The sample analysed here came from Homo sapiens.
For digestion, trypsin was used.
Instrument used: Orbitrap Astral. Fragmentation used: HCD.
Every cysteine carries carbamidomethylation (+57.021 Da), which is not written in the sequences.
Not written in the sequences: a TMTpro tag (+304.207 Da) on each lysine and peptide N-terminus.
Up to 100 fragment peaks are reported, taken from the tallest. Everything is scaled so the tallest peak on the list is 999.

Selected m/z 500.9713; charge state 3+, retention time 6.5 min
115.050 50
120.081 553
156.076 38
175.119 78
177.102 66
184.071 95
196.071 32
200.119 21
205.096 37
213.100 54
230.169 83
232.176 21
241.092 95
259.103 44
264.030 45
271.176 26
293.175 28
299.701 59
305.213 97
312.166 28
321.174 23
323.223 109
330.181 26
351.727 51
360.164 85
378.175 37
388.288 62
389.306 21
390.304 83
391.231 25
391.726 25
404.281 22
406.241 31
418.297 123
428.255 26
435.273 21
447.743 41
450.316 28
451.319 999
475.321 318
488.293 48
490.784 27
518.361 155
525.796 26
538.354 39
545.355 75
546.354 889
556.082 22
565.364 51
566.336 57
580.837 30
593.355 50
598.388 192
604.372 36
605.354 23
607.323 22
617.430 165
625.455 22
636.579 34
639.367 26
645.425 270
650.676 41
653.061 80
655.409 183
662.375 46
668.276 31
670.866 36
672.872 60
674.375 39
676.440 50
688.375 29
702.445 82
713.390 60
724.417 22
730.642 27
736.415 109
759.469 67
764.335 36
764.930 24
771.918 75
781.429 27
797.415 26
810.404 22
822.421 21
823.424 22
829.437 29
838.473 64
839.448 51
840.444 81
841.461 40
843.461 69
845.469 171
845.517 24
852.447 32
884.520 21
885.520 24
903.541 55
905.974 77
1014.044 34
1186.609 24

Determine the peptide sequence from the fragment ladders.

The precursor's neutral mass is 1499.892 Da, given m/z 500.9713 and charge 3+.

y series, C-terminal residue first, counted from water plus a proton (19.018):
y1 451.319: +432.301 = K(+304.21)
y2 598.388: +147.069 = F
y3 655.409: +57.021 = G
Last y ion to whole peptide (MH+): 845.49 = unidentified residues

b ions in order from the N-terminus, measured from a proton (1.007):
b1 418.297: +417.290 = L/I with the terminal +304.21
b2 475.321: +57.024 = G
b3 546.354: +71.033 = A
b4 645.425: +99.071 = V
b5 702.445: +57.020 = G
b6 759.469: +57.024 = G

The complement of y 655.409 lies 87.03 from b 759.469: S

With a calculated mass of 1499.896 Da, LGAVGGSGFK is the matched peptide. These steps cannot tell L from I.

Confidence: 0.99
Marked peaks:
mz,ion
115.05,int GG
120.08,Imm-F
177.10,int GF-CO
205.10,int GF
259.10,int GGSG
299.70,y2^2+
305.21,intact tag
390.30,a1
391.23,y5-H2O^2+
391.73,y5-NH3^2+
418.30,b1
451.32,y1
475.32,b2
518.36,a3
546.35,b3
598.39,y2
617.43,a4
645.43,b4
655.41,y3
702.45,b5
759.47,b6
838.47,y6-H2O
839.45,y6-NH3
885.52,b8-H2O